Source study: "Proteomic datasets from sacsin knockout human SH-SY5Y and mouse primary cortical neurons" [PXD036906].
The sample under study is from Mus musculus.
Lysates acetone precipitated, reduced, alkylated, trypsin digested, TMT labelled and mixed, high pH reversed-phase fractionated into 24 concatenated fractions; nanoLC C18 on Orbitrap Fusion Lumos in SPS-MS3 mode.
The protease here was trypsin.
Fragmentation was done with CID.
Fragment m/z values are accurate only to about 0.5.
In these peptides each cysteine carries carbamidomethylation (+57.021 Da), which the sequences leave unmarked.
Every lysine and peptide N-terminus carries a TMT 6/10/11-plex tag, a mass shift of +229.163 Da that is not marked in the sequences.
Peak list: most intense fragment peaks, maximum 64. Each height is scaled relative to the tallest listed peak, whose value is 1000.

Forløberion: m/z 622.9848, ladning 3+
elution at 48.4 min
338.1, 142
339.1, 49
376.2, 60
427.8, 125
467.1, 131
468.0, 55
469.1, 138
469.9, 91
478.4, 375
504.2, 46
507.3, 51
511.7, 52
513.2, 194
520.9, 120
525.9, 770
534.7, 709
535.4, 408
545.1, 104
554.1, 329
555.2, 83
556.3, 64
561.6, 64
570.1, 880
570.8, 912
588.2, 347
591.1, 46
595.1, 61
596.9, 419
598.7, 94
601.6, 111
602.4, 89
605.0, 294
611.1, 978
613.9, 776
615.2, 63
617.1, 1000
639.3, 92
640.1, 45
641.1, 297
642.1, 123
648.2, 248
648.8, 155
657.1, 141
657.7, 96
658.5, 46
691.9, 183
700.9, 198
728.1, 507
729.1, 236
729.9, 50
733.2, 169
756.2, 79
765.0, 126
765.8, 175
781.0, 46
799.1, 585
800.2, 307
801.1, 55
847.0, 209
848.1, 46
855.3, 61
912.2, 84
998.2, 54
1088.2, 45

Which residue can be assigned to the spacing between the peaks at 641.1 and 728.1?
It works out to 87.0, which fits serine (S) (residue mass 87.0).

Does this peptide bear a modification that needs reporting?
The answer is no.

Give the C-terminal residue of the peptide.
R = arginine.

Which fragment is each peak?
338.1 -> y2, 467.1 -> y3, 554.1 -> y4, 641.1 -> y5, 728.1 -> y6, 799.1 -> y7, 912.2 -> y8, 507.3 -> y9^2, 427.8 -> b6^2, 478.4 -> b7^2, 534.7 -> b8^2, 570.8 -> b9^2, 613.9 -> b10^2, 657.1 -> b11^2, 700.9 -> b12^2, 765.8 -> b13^2, 847.0 -> b14^2, 469.1 -> b7-H2O^2, 525.9 -> b8-H2O^2, 648.2 -> b11-H2O^2, 691.9 -> b12-H2O^2, 756.2 -> b13-H2O^2, 617.1 -> parent-H2O^3, 468.0 -> y3 isotope, 555.2 -> y4 isotope, 642.1 -> y5 isotope, 729.1 -> y6 isotope, 800.2 -> y7 isotope

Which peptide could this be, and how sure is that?
HLATSDTLASSSEYR - 99%